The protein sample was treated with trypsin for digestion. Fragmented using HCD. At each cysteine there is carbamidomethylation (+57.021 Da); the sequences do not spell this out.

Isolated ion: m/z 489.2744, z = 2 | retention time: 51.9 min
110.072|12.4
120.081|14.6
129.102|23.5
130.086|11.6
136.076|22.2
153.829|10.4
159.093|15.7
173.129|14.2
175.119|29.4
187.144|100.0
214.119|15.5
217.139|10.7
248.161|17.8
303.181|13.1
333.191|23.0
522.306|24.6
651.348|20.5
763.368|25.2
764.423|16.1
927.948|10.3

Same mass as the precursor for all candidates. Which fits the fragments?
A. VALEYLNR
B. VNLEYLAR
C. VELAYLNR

Option B. Matched fragment ions of the b and y series: 1 for A, 5 for B and 1 for C.

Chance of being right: 99%
Annotation: 175.119 y1; 522.306 y4; 651.348 y5; 764.423 y6; 214.119 b2; 136.076 immonium Y